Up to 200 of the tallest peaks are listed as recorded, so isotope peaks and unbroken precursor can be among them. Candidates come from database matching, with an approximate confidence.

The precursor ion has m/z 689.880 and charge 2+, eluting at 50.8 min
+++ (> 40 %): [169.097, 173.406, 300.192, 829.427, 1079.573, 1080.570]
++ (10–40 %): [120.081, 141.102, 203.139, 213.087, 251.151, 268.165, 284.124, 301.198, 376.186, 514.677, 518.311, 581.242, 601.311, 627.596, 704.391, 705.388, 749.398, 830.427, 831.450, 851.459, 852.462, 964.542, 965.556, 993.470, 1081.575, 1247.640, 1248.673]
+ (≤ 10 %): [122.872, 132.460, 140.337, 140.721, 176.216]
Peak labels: 203.139 -> y2 +AL, 300.192 -> y3 +P, 251.151 -> b2 +HL, 518.311 -> b5 +PGI, 704.391 -> b6 +W, 851.459 -> b7 +F, 964.542 -> b8 +L, 1079.573 -> b9 +D, 141.102 -> int. PA-CO, 169.097 -> int. PA, 213.087 -> int. DP, 268.165 -> int. LPG, 284.124 -> int. DPA, 376.186 -> int. FLD, 601.311 -> int. PGIWF, 120.081 -> imm(F), 301.198 -> y3 13C, 705.388 -> b6 13C, 852.462 -> b7 13C, 1080.570 -> b9 13C, 1081.575 -> b9 13C2
Assignment: HLPGIWFLDPAL
P(correct): 0.99
Modified residues: none
Elemental formula: C69H99N15O15
Calculated mass: 1377.7445 Da
Explained intensity: 65%
Cleavages seen: 7 of 11
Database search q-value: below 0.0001
Observed mass: 1377.745 Da
Cleavage: one end was not made by the enzyme
Order not shown by the fragments: H1-L2, P3-I5, A11-L12

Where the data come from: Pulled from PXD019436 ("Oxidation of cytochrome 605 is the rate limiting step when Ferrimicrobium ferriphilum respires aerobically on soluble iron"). Source species: Ferrimicrobium acidiphilum DSM 19497. The digest was prepared with trypsin. Instrument used: Orbitrap Fusion. Fragmentation used: HCD.